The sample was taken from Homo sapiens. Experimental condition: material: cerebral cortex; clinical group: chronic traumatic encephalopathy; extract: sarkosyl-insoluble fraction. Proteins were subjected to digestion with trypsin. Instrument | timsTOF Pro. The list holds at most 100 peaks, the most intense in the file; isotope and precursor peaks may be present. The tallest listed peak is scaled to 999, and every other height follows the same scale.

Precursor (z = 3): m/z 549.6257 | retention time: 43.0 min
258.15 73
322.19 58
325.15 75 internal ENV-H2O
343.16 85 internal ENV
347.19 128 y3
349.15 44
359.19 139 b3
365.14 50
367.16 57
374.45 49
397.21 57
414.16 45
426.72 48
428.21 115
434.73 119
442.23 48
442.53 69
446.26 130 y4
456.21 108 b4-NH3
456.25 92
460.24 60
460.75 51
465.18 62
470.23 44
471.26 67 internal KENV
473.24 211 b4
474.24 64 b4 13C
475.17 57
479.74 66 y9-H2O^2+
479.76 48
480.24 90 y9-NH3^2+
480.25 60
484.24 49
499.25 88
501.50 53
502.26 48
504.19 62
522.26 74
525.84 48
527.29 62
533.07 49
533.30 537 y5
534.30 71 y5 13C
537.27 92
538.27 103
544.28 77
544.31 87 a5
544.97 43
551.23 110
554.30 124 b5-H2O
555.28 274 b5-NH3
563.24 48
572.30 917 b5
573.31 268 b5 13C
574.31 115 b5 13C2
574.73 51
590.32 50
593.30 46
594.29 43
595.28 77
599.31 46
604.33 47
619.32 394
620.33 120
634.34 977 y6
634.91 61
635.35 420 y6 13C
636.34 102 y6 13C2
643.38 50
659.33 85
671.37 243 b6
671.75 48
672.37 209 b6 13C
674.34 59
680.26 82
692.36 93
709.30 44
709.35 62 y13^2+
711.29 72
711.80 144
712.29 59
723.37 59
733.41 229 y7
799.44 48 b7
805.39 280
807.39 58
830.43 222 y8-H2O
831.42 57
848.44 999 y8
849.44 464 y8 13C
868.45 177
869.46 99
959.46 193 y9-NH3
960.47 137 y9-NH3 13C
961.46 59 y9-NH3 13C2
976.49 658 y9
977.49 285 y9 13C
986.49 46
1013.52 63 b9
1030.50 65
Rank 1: TKENVVQS(+27.99)VTSVAEK
ID confidence: 90%
Alternative assignments: n/a
Modifications: formylation on S8
Monoisotopic mass: 1645.8523 Da
Precursor mass error: +1.8 ppm
Backbone bonds with an ion: 11 of 14
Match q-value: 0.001
Order not fixed by the main ion series: T1-K2, A13-K15